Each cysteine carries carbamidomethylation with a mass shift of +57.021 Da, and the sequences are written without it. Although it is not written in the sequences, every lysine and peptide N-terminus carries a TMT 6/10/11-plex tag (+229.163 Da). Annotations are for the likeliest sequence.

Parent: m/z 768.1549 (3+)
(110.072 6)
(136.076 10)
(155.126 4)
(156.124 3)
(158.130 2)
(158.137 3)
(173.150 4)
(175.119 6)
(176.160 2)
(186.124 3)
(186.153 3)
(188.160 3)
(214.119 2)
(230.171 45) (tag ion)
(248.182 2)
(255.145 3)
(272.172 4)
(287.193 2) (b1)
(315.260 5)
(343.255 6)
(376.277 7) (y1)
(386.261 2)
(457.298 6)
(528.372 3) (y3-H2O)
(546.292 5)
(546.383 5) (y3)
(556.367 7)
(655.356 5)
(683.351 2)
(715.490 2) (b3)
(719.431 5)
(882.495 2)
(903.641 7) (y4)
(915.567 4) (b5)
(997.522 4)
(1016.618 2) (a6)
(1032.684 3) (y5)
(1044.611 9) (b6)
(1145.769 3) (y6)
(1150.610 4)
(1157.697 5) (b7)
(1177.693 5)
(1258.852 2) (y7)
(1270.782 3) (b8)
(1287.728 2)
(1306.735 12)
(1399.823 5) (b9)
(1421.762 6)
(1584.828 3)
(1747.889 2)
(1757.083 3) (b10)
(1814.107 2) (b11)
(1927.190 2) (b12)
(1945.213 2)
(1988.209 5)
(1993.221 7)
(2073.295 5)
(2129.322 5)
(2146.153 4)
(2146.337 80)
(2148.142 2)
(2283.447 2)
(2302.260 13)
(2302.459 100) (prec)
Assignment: GAKAEEILEKGLK (90%)
Formula: C93[13C]16H188N20[15N]4O28 | Monoisotopic mass: 2301.4443 Da | Precursor mass error: -0.6 ppm | Intensity explained: 45% | Cleavages seen: 10 of 12 | Source protein: Large ribosomal subunit protein uL5 (RPL11, P62913) | Order taken from the database: A2-K3, A4-E5

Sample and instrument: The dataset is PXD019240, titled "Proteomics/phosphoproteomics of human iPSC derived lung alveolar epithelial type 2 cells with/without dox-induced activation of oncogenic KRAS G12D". Sample from Homo sapiens. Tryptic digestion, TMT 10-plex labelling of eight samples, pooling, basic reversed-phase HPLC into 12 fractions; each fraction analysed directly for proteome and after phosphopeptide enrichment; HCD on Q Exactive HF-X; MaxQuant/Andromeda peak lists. Conditions of this sample: strain: iPSC line with NKX2-1 GFP and SFTPC tdTomato reporters; material: iPSC-derived alveolar epithelial type 2 cells; genotype: doxycycline-inducible KRAS G12D in AAVS1; extract: whole proteome; tmt mix: doxycycline vs vehicle. For digestion, trypsin was used. The mass spectrometer was Q Exactive HF-X. Multiply charged fragments may be listed at their singly charged m/z, since the data were charge-deconvoluted.